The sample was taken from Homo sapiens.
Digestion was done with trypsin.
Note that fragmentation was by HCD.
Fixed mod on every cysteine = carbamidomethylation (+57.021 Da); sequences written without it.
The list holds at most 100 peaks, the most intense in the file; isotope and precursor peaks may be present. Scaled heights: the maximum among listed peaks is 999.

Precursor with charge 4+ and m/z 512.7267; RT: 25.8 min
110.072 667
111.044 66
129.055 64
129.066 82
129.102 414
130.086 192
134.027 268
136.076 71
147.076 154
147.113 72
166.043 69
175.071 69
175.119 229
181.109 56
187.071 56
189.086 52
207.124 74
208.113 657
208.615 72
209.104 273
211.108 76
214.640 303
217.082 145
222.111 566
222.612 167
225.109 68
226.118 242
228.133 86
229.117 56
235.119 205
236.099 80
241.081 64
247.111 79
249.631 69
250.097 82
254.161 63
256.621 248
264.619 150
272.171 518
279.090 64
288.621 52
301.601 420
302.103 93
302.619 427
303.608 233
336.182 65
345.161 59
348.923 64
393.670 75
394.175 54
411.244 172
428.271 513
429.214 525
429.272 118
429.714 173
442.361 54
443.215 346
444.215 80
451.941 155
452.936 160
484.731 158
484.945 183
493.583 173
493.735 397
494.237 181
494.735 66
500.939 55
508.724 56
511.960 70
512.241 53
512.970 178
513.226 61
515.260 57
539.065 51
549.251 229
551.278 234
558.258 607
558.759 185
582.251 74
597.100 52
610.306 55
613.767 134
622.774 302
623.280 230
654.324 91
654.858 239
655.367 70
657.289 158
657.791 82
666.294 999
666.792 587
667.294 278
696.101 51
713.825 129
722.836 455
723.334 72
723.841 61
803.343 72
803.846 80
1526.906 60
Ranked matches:
- HAPHCLSEEEGEQDRPR at M+1, 90%
PTMs: only the fixed ones | Chemical formula: C82H127N29O31S | Bond coverage: 12 of 16 | Species: Homo sapiens | Neutral mass: 2046.878 Da (M+1 peak)
Ion assignments:
  110.072 imm(H)
  175.119 y1
  181.109 a2
  187.071 int. EG
  189.086 int. SE-CO
  207.124 int. PH-CO
  209.104 b2
  214.640 y3++
  217.082 int. SE
  222.111 b4++
  222.612 b4++ M+1
  235.119 int. PH
  254.161 y2-H2O
  272.171 y2
  336.182 y5++
  411.244 y3-NH3
  428.271 y3
  429.214 y7++
  429.272 y3 M+1
  429.714 y7++ M+1
  443.215 b4
  444.215 b4 M+1
  484.731 y8-H2O++
  493.735 y8++
  494.237 y8++ M+1
  494.735 y8++ M+2
  549.251 y9-H2O++
  558.258 y9++
  558.759 y9++ M+1
  613.767 y10-H2O++
  622.774 y10++
  623.280 y10++ M+1
  657.289 y11-H2O++
  657.791 y11-H2O++ M+1
  666.294 y11++
  666.792 y11++ M+1
  667.294 y11++ M+2
  713.825 y12-H2O++
  722.836 y12++
  723.334 y12++ M+1
  723.841 y12++ M+2